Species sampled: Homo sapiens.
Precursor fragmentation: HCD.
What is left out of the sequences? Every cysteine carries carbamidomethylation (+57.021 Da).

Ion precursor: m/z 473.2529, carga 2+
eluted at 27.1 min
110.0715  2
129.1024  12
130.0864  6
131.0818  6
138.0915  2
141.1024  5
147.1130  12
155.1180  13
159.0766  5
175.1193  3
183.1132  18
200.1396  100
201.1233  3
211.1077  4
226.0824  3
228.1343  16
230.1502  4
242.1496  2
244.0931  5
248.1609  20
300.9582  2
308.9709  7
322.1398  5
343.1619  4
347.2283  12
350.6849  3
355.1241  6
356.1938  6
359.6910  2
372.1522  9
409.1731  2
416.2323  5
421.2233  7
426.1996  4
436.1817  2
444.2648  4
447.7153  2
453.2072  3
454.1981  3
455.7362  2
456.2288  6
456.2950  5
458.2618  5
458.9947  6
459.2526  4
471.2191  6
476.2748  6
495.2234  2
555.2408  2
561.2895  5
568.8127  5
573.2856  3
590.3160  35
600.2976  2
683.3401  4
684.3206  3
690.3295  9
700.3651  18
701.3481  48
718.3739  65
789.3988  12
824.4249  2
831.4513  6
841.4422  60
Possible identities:
1) NLQNEVTK (0.99)
Mods: none
Formula: C39H68N12O15
Theoretical neutral mass: 944.4927 Da
Precursor error: -1.5 ppm
Share of listed intensity explained: 68%
Bond coverage: 7 of 7
Source protein: Pre-mRNA-processing-splicing factor 8 (PRPF8, Q6P2Q9)
Species: Homo sapiens
Precursor neutral mass: 944.491 Da
Order taken from the database: none
Fragment annotation: 129.1024 y1-18 | 130.0864 y1-17 | 147.1130 y1 | 183.1132 int VT-18 | 200.1396 a2 | 201.1233 int VT | 211.1077 b2-17 | 226.0824 int NE-18 | 228.1343 b2 | 230.1502 y2-18 | 242.1496 int LQ | 244.0931 int NE | 248.1609 y2 | 343.1619 int NEV | 347.2283 y3 | 350.6849 y6-18(2+) | 356.1938 b3 | 359.6910 y6(2+) | 372.1522 int QNE | 416.2323 y7(2+) | 453.2072 b4-17 | 458.2618 y4-18 | 471.2191 int QNEV | 476.2748 y4 | 573.2856 y5-17 | 590.3160 y5 | 700.3651 y6-18 | 701.3481 y6-17 | 718.3739 y6 | 831.4513 y7